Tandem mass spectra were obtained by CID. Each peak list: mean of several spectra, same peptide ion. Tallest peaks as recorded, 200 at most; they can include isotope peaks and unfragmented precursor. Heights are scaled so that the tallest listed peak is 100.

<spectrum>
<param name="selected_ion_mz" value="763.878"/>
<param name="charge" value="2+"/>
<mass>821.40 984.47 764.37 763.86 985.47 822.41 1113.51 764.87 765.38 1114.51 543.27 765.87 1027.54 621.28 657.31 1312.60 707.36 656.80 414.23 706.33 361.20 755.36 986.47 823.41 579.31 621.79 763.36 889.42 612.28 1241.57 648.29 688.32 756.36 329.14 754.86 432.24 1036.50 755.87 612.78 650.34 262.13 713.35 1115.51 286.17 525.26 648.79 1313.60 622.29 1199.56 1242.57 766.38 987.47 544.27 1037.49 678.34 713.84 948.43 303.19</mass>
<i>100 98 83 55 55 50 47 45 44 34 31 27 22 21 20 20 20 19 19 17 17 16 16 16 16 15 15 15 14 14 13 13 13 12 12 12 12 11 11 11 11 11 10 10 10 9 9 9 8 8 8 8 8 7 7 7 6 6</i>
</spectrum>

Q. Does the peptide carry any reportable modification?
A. No modifications to list.

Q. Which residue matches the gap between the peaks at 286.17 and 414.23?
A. For a gap of 128.06, the match is glutamine (Q), with residue mass 128.06.

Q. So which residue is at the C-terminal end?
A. Lysine [K].

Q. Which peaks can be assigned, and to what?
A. {"262.13": "y2", "361.20": "y3", "432.24": "y4", "579.31": "y5", "650.34": "y6", "707.36": "y7", "821.40": "y9", "984.47": "y10", "1113.51": "y11", "1241.57": "y12", "621.28": "y12^2+", "1312.60": "y13", "656.80": "y13^2+", "713.35": "y14^2+", "286.17": "b3", "414.23": "b4", "543.27": "b5", "706.33": "b6", "948.43": "b10", "612.28": "y12-H2O^2+", "648.29": "y13-NH3^2+", "525.26": "b5-H2O", "688.32": "b6-H2O", "678.34": "a6", "754.86": "precursor-H2O^2+", "755.36": "precursor-NH3^2+", "763.86": "precursor^2+", "329.14": "internal AQE", "544.27": "b5 M+1", "612.78": "y12-H2O^2+ M+1", "621.79": "y12^2+ M+1", "622.29": "y12^2+ M+2", "648.79": "y13-NH3^2+ M+1", "657.31": "y13^2+ M+1", "713.84": "y14^2+ M+1", "755.87": "precursor-NH3^2+ M+1", "756.36": "precursor-NH3^2+ M+2", "764.37": "precursor^2+ M+1", "764.87": "precursor^2+ M+2", "765.38": "precursor^2+ M+3", "822.41": "y9 M+1", "823.41": "y9 M+2", "985.47": "y10 M+1", "986.47": "y10 M+2", "987.47": "y10 M+3", "1114.51": "y11 M+1", "1115.51": "y11 M+2", "1242.57": "y12 M+1", "1313.60": "y13 M+1"}

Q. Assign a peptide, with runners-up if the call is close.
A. TLAQEYGGGAFAVDK, high, 99%

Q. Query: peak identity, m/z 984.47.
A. That's y10 at m/z 984.47, in other words the last 10 residues (YGGGAFAVDK), charge 1+.

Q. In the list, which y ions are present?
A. y2, y3, y4, y5, y6, y7, y9, y10, y11, y12, y13 and y14.

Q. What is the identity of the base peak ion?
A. m/z 821.40 = y9; the last 9 residues (GGGAFAVDK), charge 1+.

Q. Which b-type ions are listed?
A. b3, b4, b5, b6 and b10.